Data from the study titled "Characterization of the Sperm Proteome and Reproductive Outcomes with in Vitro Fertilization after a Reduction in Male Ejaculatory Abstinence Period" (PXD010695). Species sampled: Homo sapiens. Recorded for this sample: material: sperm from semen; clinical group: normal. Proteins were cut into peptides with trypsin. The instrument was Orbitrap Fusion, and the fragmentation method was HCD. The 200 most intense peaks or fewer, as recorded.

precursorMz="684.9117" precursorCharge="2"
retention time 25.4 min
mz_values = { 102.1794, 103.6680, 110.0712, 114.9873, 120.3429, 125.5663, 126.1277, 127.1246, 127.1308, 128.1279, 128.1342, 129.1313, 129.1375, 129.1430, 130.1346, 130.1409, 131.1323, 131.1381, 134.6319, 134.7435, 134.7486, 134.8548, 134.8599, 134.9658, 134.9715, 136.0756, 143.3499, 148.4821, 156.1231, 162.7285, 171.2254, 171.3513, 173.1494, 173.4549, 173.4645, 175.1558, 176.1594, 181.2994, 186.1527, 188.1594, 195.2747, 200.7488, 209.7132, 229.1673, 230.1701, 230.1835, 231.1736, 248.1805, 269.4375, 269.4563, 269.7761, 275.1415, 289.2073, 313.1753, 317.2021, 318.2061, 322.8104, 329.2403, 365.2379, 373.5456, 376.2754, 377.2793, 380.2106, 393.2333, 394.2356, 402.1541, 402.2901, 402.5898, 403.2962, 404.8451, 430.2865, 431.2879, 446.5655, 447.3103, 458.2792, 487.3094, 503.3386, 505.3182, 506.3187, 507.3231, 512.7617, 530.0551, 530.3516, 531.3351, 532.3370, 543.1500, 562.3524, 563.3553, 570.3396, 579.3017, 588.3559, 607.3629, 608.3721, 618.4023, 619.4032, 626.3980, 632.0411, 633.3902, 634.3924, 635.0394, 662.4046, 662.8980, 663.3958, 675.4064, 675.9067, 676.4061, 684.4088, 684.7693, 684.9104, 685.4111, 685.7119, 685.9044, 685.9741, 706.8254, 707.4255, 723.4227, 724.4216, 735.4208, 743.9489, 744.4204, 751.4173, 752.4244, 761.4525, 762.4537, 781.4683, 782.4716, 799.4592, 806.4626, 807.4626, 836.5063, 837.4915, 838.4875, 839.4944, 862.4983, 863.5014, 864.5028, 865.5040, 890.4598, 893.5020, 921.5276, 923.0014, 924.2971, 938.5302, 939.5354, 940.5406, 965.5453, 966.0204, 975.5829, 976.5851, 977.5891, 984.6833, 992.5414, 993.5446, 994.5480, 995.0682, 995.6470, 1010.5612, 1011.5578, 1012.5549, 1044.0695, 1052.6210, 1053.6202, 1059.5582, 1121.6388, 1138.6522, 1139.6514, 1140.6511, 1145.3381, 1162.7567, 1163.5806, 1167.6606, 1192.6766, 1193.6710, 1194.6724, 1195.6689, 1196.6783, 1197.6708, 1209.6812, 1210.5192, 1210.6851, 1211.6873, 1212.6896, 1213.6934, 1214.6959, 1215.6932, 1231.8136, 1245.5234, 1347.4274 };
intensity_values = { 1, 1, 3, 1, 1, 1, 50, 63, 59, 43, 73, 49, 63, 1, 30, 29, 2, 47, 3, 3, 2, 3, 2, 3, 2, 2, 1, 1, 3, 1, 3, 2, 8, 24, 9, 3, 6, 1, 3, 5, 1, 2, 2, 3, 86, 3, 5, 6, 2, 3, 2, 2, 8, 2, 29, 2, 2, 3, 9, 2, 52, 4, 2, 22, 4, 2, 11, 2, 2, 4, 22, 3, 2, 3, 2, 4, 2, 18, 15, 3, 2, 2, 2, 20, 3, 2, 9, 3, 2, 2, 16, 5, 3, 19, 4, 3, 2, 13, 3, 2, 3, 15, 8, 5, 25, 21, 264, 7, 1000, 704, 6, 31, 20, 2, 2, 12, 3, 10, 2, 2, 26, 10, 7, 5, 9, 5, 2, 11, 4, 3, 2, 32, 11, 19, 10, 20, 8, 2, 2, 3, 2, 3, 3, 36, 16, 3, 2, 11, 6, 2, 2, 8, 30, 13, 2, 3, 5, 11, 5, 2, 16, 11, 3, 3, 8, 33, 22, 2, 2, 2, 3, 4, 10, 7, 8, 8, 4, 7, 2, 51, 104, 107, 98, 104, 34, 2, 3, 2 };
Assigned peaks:
376.2754 y1
505.3182 y2
618.4023 y3
781.4683 y4
838.4875 y5
939.5354 y6
1052.6210 y7
317.2021 b1
430.2865 b2
531.3351 b3
588.3559 b4
751.4173 b5
864.5028 b6
993.5446 b7
487.3094 y2-H2O
921.5276 y6-H2O
570.3396 b4-H2O
289.2073 a1
402.2901 a2
503.3386 a3
723.4227 a5
836.5063 a6
965.5453 a7
675.9067 p-H2O 2+
684.9104 p 2+
136.0756 immonium Y
230.1701 cleaved tag
126.1277 reporter ion
127.1246 reporter ion
127.1308 reporter ion
128.1279 reporter ion
128.1342 reporter ion
129.1313 reporter ion
129.1375 reporter ion
129.1430 reporter ion
130.1346 reporter ion
130.1409 reporter ion
131.1323 reporter ion
131.1381 reporter ion
231.1736 cleaved tag isotope
318.2061 b1 isotope
377.2793 y1 isotope
403.2962 a2 isotope
431.2879 b2 isotope
532.3370 b3 isotope
619.4032 y3 isotope
676.4061 p-H2O 2+ isotope
685.4111 p 2+ isotope
724.4216 a5 isotope
752.4244 b5 isotope
782.4716 y4 isotope
839.4944 y5 isotope
865.5040 b6 isotope
940.5406 y6 isotope
994.5480 b7 isotope
1053.6202 y7 isotope
Putative IDs:
* [TMT6plex]-SLTGYLEK[TMT6plex] [0.99]
Mods: a TMT 6/10/11-plex tag on the N-terminus and a TMT 6/10/11-plex tag on K8
Mass error: +1.6 ppm